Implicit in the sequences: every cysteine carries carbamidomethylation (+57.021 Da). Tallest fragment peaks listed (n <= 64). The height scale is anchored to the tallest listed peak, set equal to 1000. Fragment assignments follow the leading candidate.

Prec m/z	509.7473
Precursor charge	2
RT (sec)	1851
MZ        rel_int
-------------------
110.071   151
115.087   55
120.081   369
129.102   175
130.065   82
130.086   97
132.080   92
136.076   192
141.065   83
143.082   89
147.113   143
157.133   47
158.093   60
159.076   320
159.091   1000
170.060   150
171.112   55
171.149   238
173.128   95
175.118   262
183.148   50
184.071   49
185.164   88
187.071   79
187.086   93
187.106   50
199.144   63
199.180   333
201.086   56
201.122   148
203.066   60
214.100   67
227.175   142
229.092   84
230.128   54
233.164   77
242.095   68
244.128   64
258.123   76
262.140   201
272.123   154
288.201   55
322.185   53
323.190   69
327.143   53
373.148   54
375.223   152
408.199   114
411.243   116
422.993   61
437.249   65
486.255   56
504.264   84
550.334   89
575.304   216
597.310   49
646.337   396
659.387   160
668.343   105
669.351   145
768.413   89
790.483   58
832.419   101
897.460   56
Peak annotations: {"147.11": "y1 +K", "262.14": "y2 +D", "375.22": "y3 +I", "504.26": "y4 +E", "575.30": "y5 +A", "646.34": "y6 +A", "832.42": "y7 +W", "187.07": "b2 +DA", "373.15": "b3 +W", "129.10": "y1-H2O", "130.09": "y1-NH3", "244.13": "y2-H2O", "486.26": "y4-H2O", "408.20": "y7-NH3(2+)", "159.08": "a2", "272.12": "internal AAE", "159.09": "immonium W"}
Best hit: DAWAAEIDK
Assignment confidence: almost certain
Molecular formula: C45H67N11O16; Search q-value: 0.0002; Measured neutral mass: 1017.480 Da

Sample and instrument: Proteolysis: trypsin. Acquisition: HCD on Q Exactive.